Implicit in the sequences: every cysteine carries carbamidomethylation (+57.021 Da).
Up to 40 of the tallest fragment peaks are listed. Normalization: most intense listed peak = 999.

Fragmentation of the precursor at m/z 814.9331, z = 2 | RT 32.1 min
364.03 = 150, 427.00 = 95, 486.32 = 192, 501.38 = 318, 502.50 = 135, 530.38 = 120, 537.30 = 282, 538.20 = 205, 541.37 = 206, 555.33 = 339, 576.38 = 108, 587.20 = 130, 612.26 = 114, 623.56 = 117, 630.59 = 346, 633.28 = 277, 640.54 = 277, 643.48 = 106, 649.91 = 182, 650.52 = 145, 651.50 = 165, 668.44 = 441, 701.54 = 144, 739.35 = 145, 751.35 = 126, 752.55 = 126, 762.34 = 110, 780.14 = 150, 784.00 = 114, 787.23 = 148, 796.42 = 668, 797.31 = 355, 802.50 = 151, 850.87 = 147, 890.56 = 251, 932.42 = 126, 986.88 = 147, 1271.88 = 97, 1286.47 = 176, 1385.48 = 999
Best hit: LGGYELEQPGEIVKP - very high
Theoretical neutral mass: 1627.8457 Da; Mass error: +3.6 ppm; Share of listed intensity explained: 28%
Peaks accounted for: y7 = 739.35; y10++ = 555.33; y12++ = 701.54; b6 = 633.28; b7 = 762.34; b8 = 890.56; b12 = 1286.47; b13 = 1385.48

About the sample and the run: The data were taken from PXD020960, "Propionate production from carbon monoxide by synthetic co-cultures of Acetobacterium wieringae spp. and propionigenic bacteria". Species listed for the study: Acetobacterium wieringae and Anaerotignum neopropionicum DSM 3847. The proteins were cleaved with trypsin. Acquisition: CID on LTQ Orbitrap. Fragments were measured at unit resolution, so match them within 0.5 m/z.